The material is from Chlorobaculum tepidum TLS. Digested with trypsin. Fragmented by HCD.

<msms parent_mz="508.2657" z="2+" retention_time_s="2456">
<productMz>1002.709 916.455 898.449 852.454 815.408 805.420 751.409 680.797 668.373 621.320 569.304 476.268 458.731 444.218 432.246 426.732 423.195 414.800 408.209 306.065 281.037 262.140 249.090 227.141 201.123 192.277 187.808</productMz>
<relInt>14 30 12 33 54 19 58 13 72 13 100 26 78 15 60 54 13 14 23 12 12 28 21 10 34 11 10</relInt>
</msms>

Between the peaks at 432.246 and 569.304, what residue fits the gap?
The gap is 137.058, which matches histidine (H), residue mass 137.059.

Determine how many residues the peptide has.
The peptide has 9 residues.

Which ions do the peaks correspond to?
262.140 = y2 +DK | 432.246 = y4 +GI | 569.304 = y5 +H | 668.373 = y6 +V | 815.408 = y7 +M(+15.99) | 408.209 = y7²⁺ | 916.455 = y8 +T | 458.731 = y8²⁺ | 201.123 = b2 +VT | 751.409 = y7-CH4SO | 852.454 = y8-CH4SO | 898.449 = y8-H2O | 426.732 = y8-CH4SO²⁺ | 805.420 = b8-CH4SO | 476.268 = precursor-CH4SO²⁺ | 249.090 = int(TM(+15.99)) | 423.195 = int(HGID)

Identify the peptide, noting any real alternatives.
1) VTM(+15.99)VHGIDK [99%]

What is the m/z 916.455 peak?
Ion: y8. m/z: 916.455. Corresponds to the last 8 residues (TMVHGIDK), charge 1+.

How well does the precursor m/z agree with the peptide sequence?
The calculated m/z equals 508.2657; accordingly, the error equals 0.0 ppm.

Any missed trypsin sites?
It has none.

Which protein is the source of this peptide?
Pyridoxal phosphate homeostasis protein (CT1814, Q8KBH3), residues 96 to 104.